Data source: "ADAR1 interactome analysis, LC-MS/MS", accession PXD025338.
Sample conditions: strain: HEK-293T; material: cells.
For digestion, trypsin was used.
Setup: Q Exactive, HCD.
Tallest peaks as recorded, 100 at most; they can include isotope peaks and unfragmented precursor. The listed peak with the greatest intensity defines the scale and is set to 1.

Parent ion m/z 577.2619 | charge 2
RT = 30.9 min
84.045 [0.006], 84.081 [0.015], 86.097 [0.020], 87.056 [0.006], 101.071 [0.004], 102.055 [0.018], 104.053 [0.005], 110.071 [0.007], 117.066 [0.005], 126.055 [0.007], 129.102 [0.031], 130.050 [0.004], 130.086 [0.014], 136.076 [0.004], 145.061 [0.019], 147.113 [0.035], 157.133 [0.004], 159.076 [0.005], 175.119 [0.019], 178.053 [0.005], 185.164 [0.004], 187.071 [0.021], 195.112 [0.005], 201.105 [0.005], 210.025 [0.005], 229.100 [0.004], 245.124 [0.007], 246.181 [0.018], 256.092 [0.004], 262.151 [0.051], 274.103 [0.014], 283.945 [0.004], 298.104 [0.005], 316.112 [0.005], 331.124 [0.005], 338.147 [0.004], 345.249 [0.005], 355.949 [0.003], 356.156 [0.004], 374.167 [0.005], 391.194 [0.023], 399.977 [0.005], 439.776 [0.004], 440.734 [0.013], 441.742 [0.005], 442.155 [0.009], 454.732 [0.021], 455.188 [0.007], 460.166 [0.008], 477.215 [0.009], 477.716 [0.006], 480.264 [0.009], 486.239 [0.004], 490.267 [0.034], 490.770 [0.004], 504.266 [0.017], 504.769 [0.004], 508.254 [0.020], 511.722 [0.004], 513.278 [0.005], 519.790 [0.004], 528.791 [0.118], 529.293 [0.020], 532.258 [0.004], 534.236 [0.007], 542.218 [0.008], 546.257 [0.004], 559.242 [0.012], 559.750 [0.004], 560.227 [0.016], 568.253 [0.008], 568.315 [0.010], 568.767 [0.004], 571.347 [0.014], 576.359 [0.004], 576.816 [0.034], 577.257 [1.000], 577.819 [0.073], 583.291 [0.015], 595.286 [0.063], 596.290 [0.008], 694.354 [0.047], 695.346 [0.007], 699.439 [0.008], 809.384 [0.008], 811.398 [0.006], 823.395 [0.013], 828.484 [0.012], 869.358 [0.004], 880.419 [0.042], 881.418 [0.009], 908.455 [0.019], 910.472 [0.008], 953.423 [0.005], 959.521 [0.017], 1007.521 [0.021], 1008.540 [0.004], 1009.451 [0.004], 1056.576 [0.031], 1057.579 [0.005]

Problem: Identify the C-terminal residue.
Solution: R, that is, arginine.

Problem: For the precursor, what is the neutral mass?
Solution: 1152.509 Da, calculated as (m/z − 1.00728) × 2.

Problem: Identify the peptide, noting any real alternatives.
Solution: SGEGEVSGLM(+31.99)R
How sure: 90%

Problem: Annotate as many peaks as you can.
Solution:
175.12: y1 +R
338.15: y2 +M(+31.99)
508.25: y4 +GL
595.29: y5 +S
694.35: y6 +V
823.40: y7 +E
880.42: y8 +G
1009.45: y9 +E
145.06: b2 +SG
274.10: b3 +E
331.12: b4 +G
460.17: b5 +E
256.09: b3-H2O
442.16: b5-H2O
117.07: a2
568.25: precursor-H2O^2
577.26: precursor^2
298.10: internal EGE-H2O
316.11: internal EGE
84.05: immonium E-H2O
86.10: immonium L/I
102.06: immonium E
104.05: immonium M
596.29: y5+i
881.42: y8+i

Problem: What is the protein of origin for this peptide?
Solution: Transcription intermediary factor 1-beta (TRIM28, Q13263), residues 473 to 483.

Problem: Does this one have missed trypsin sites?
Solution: Count: 0.

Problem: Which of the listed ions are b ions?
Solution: b2, b3, b4 and b5.